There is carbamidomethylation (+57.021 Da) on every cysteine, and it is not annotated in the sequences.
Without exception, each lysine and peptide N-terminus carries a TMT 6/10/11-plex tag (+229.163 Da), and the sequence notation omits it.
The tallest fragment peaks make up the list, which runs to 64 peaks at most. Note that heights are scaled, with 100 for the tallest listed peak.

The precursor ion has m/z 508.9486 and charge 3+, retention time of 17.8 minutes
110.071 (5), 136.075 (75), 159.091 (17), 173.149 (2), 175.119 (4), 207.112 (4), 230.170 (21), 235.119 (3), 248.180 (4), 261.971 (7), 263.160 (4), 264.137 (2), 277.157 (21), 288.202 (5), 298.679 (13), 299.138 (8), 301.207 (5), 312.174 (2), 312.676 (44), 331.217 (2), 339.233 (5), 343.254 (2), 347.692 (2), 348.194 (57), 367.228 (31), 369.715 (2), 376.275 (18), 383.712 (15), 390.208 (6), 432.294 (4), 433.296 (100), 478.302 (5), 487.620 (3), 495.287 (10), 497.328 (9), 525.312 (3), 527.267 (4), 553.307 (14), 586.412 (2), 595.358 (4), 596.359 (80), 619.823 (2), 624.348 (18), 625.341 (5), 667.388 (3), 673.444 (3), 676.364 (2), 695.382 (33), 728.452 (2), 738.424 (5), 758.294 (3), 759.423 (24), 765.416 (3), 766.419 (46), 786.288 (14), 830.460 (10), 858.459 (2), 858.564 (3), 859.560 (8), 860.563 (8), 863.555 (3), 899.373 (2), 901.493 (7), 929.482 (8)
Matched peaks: 376.275 (y1) | 433.296 (y2) | 596.359 (y3) | 759.423 (y4) | 830.460 (y5) | 901.493 (y6) | 367.228 (b1) | 553.307 (b2) | 277.157 (b2²⁺) | 624.348 (b3) | 312.676 (b3²⁺) | 695.382 (b4) | 348.194 (b4²⁺) | 766.419 (b5) | 383.712 (b5²⁺) | 929.482 (b6) | 339.233 (a1) | 525.312 (a2) | 667.388 (a4) | 738.424 (a5) | 110.071 (Imm-H) | 136.075 (Imm-Y) | 159.091 (Imm-W) | 230.170 (tag ion)
Best match: HWAAAYYGK
Chance of being right: 0.99
Elemental formula: C68[13C]8H107N15[15N]2O16; Calculated mass: 1523.8291 Da; Backbone bonds with an ion: 8 of 8; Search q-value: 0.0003; Source protein: phenylalanine--tRNA ligase (CTHT_0024970, G0S5P2); Residues: 489-497; Precursor neutral mass: 1523.824 Da

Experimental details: The sample was taken from Thermochaetoides thermophila. Conditions of this sample: strain: CGMCC 3.17990; material: mycelium; medium: CCM medium; time: 3 days growth; temperature: 30, 50 and 55 °C mixed in one TMT set; fraction: 7. Digest: trypsin. Recorded with HCD fragmentation (instrument: Q Exactive Plus).